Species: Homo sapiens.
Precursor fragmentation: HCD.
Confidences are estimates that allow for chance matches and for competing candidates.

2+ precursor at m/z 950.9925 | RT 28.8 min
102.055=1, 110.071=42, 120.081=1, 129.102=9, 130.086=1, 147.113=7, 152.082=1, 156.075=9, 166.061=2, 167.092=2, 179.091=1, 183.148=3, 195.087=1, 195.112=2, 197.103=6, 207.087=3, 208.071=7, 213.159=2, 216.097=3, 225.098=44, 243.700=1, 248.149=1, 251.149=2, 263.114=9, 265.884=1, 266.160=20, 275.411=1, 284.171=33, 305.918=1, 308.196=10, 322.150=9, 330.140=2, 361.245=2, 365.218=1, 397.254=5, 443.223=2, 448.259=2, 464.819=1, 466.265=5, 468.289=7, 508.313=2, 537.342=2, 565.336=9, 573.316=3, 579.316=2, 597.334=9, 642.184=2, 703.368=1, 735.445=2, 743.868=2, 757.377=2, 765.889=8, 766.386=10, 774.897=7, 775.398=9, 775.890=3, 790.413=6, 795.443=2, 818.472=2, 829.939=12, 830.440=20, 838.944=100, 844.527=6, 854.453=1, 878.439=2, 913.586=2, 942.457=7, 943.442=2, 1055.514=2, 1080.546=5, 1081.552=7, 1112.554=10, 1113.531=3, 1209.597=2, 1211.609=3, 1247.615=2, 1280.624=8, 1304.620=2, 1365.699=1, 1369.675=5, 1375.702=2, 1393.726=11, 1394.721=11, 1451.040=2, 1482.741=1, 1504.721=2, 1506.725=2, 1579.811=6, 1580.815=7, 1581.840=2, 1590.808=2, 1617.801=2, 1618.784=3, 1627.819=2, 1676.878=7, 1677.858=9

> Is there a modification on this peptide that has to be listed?
None.

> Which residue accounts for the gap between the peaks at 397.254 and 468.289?
The interval measures 71.035 and matches alanine (A), residue mass 71.037.

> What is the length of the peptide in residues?
18 amino acid residues.

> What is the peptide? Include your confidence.
SHPPIGTVGLTEDEAIHK - 0.99

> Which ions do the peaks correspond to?
838.94 -> y16++, 225.10 -> b2+, 110.07 -> immonium H, 284.17 -> y2+, 830.44 -> y16-NH3++, 266.16 -> y2-H2O+, 829.94 -> y16-H2O++, 1112.55 -> y10+, 308.20 -> int PPI, 597.33 -> y5+, 129.10 -> y1-H2O+, 322.15 -> b3+, 565.34 -> int PPIGTV, 1580.82 -> y15+ M+1, 147.11 -> y1+, 942.46 -> y8+, 468.29 -> y4+, 1676.88 -> y16+, 1579.81 -> y15+, 790.41 -> y15++, 197.10 -> a2+, 397.25 -> y3+, 1369.68 -> y13+, 466.27 -> int PPIGT, 207.09 -> b2-H2O+, 1211.61 -> y11+, 251.15 -> int IH, 195.11 -> int PP, 1617.80 -> b16+, 1504.72 -> b15+, 579.32 -> y5-H2O+, 743.87 -> b15-H2O++, 365.22 -> int PPIG, 102.06 -> immonium E, 130.09 -> y1-NH3+